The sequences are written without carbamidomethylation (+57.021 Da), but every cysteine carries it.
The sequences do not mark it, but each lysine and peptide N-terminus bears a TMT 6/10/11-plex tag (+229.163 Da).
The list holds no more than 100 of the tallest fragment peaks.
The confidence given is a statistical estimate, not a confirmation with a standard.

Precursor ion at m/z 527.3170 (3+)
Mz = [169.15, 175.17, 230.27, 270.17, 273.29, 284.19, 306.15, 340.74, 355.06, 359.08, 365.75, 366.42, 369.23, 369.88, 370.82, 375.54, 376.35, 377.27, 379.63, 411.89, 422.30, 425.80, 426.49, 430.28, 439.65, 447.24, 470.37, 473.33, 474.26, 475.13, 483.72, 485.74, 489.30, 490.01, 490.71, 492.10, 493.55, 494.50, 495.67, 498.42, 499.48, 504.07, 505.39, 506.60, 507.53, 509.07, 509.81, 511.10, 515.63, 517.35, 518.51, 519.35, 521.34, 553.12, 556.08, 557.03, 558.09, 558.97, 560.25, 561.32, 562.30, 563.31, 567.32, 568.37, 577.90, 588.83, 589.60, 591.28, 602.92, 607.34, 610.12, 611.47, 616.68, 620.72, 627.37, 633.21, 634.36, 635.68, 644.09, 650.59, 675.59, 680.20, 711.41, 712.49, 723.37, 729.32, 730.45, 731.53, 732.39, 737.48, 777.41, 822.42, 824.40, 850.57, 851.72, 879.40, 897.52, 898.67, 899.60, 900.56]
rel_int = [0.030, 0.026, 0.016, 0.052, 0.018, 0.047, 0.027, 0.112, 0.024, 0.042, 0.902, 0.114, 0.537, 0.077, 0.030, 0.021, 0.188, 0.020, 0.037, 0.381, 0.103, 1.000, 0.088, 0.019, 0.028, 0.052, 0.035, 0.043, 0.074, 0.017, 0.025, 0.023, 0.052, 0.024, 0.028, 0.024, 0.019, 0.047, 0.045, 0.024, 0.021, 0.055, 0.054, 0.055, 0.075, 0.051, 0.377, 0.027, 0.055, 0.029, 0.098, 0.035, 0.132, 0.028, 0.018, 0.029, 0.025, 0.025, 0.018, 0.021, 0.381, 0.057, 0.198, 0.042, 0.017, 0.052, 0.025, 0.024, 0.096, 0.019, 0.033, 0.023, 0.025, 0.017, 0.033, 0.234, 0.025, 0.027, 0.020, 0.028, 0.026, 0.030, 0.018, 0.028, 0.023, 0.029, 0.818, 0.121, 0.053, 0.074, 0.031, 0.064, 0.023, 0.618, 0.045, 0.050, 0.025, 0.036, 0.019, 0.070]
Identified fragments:
340.74,b4++
365.75,y4++
369.23,b5++
376.35,y1
377.27,y1 13C
422.30,y5++
425.80,b6++
509.81,b8++
521.34,prec-H2O+++
562.30,y2
563.31,y2 13C
567.32,b3
568.37,b3 13C
602.92,b9++
633.21,y3
634.36,y3 13C
730.45,y4
731.53,y4 13C
737.48,b5
850.57,b6
851.72,b6 13C
900.56,y6
Proposed sequence: EAHIGLPAWK
Probability: 99%
Other contenders: -
Modified residues: only the fixed ones; Chemical formula: C69[13C]8H120N16[15N]2O17; Matched intensity: 66%; Cleavages seen: 7 of 9; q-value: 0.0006; From protein: beta-N-acetylhexosaminidase (PAPYR_883, A0ABQ8UT37); Species: Paratrimastix pyriformis; Measured neutral mass: 1578.929 Da; Specificity: one end was not made by the enzyme

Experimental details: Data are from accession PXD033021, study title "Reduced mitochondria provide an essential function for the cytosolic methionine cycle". The sample was taken from Paratrimastix pyriformis. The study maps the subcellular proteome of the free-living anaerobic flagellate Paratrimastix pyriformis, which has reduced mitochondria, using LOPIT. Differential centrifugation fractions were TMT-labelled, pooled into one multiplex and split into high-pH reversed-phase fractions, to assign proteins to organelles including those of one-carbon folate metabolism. Experimental condition: material: cells; tmt channels: differential centrifugation subcellular fractions (LOPIT). Proteins were proteolysed with trypsin. Tandem mass spectra were obtained on Orbitrap Fusion by means of CID fragmentation. MS2 resolution: low (0.5 m/z tolerance).